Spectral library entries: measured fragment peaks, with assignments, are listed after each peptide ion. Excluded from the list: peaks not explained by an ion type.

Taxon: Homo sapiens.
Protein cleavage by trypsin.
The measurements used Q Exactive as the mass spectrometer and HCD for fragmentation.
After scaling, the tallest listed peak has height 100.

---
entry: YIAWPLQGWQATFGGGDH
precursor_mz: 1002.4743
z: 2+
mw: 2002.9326
x: [156.08, 159.09, 183.15, 185.13, 211.14, 230.13, 242.15, 249.16, 258.12, 277.15, 339.20, 348.19, 385.15, 396.23, 442.17, 500.23, 506.28, 534.27, 582.31, 589.24, 672.28, 690.28, 710.36, 727.33, 735.84, 761.32, 828.88, 864.39, 889.38, 1075.46, 1132.48, 1243.51, 1260.55, 1373.63, 1452.68, 1453.66, 1470.68]
int: [17, 61, 28, 6, 17, 19, 6, 80, 17, 97, 26, 80, 11, 7, 27, 7, 19, 12, 11, 28, 6, 30, 11, 8, 22, 39, 13, 7, 13, 16, 51, 23, 8, 14, 14, 13, 100]
assignment: ["y(1)", "W immonium", "PL-CO internal", "IA internal", "PL internal", "AW-CO internal", "LQ internal", "a(2)", "AW internal", "b(2)", "PLQ internal", "b(3)", "y(4)", "PLQG internal", "y(5)", "QGWQ internal", "a(4)", "b(4)", "PLQGW internal", "y(6)", "y(7)-H2O", "y(7)", "PLQGWQ internal", "y(14)-NH3++", "y(14)++", "y(8)", "y(15)++", "y(16)++", "y(9)", "y(10)", "y(11)", "y(12)-NH3", "y(12)", "y(13)", "y(14)-H2O", "y(14)-NH3", "y(14)"]
Estimated probability: 0.99

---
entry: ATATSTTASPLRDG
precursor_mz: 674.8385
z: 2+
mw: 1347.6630
x: [145.10, 155.08, 171.08, 173.09, 185.09, 189.09, 226.12, 238.12, 242.11, 244.13, 256.13, 260.12, 274.14, 317.18, 327.17, 345.18, 347.17, 361.17, 399.71, 414.20, 432.21, 450.23, 460.25, 540.28, 557.31, 579.79, 580.28, 616.30, 627.31, 644.34, 697.36, 715.38, 798.41, 816.42, 899.46, 917.47, 986.50, 1004.50, 1087.53, 1105.55, 1158.58, 1176.59]
int: [46, 62, 10, 58, 5, 3, 63, 3, 12, 8, 17, 3, 9, 5, 20, 20, 10, 2, 2, 15, 5, 2, 5, 12, 74, 3, 7, 3, 6, 95, 3, 84, 6, 100, 5, 79, 8, 99, 5, 47, 6, 28]
assignment: ["a(2)", "b(2)-H2O", "TS-H2O internal", "b(2)", "SP internal", "TS internal", "b(3)-H2O", "ASP-H2O internal", "ATS-H2O internal", "b(3)", "ASP internal", "ATS internal", "TAT internal", "a(4)", "b(4)-H2O", "b(4)", "y(3)", "TATS internal", "y(8)-H2O++", "b(5)-H2O", "b(5)", "y(9)-H2O++", "y(4)", "y(5)-NH3", "y(5)", "y(12)-H2O++", "y(12)-NH3++", "b(7)-H2O", "y(6)-NH3", "y(6)", "y(7)-H2O", "y(7)", "y(8)-H2O", "y(8)", "y(9)-H2O", "y(9)", "y(10)-H2O", "y(10)", "y(11)-H2O", "y(11)", "y(12)-H2O", "y(12)"]
Estimated probability: 0.99

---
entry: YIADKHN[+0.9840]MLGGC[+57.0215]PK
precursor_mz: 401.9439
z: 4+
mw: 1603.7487
x: [115.05, 129.10, 130.09, 133.04, 136.08, 147.11, 157.13, 185.13, 218.06, 226.15, 244.17, 249.16, 253.09, 275.08, 277.16, 381.19, 387.17, 404.20, 422.20, 461.22, 518.24, 631.32, 664.80, 1014.44]
int: [2, 16, 5, 10, 100, 12, 4, 2, 1, 14, 56, 59, 5, 5, 9, 2, 2, 6, 2, 9, 54, 12, 2, 2]
assignment: ["GG internal", "y(1)-H2O", "y(1)-NH3", "C(cam) immonium", "Y immonium", "y(1)", "IA-CO internal", "IA internal", "GC[+57.0215] internal", "y(2)-H2O", "y(2)", "a(2)", "HN[+0.9840] internal", "GGC[+57.0215] internal", "b(2)", "DKH internal", "y(3)-NH3", "y(3)", "b(7)++", "y(4)", "y(5)", "y(6)", "y(12)++", "y(9)"]
Estimated probability: 0.95